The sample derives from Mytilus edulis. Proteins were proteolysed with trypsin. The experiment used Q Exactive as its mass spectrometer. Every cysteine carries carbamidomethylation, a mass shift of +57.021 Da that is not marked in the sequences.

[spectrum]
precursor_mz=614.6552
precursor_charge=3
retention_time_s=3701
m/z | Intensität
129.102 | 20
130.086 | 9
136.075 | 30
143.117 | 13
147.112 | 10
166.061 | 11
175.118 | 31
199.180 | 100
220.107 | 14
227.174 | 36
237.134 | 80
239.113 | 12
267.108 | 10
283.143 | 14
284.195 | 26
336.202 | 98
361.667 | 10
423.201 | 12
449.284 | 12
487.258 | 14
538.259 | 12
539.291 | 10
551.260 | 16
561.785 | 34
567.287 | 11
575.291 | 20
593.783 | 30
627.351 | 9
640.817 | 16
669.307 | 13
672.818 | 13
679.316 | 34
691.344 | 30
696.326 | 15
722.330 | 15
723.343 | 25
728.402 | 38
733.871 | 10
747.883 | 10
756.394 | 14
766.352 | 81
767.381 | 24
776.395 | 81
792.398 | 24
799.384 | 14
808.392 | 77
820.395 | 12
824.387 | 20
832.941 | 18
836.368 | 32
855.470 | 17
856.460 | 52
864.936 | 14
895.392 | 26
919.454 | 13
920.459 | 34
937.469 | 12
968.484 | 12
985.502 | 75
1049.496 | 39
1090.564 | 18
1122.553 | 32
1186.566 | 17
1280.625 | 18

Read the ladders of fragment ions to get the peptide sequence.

The 3+ precursor ion, m/z 614.6552, has neutral mass 1840.944 Da.

With water plus a proton (19.018) as the starting point, the y ladder from the C-terminus reads:
y1 175.118: +156.100 = R
y3 423.201: +248.083 = tentatively M(+15.99) + T, order unknown
y4 551.260: +128.059 = Q
y5 679.316: +128.056 = Q
y6 792.398: +113.082 = L/I
y7 920.459: +128.061 = Q
y8 1049.496: +129.037 = E
y9 1186.566: +137.070 = H
Difference between MH+ and the last y ion: 655.39 = an unread stretch

Series: b; read from: N-terminus; start: a proton (1.007):
b2 227.174: +226.167 = a mass that would fit L/I + L/I
b3 284.195: +57.021 = G

Across the two ladders, b 284.195 to the complement of y 1186.566: 372.20 = an unread stretch

Sequence with mass gaps: [226.167 Da]G[372.20 Da]HEQLQQ[248.083 Da]R. Leu and Ile weigh the same, so both are written L.

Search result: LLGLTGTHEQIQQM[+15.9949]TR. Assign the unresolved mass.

Gap 226.167 -> LL (226.168)
Gap 372.20 -> LTGT (372.201)
Gap 248.083 -> M[+15.9949]T (248.083)
Whole peptide: calculated 1840.947 Da, measured 1840.944.

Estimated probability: 99%
Peak identities:
175.118  y1
199.180  a2
227.174  b2
284.195  b3
423.201  y3
487.258  y4-CH4SO
551.260  y4
561.785  y9-CH4SO++
593.783  y9++
640.817  y11-CH4SO++
672.818  y11++
679.316  y5
691.344  y12-CH4SO++
723.343  y12++
728.402  y6-CH4SO
776.395  y14-CH4SO++
792.398  y6
799.384  y14-H2O++
808.392  y14++
832.941  y15-CH4SO++
856.460  y7-CH4SO
864.936  y15++
920.459  y7
985.502  y8-CH4SO
1049.496  y8
1186.566  y9
1280.625  y11-CH4SO
Likely also present: SRYPAM[+15.9949]NIEPMAYER [z=3] - y4 538.259, b5 575.291, b6 722.330, y6 766.352, b7 836.368, y7 895.392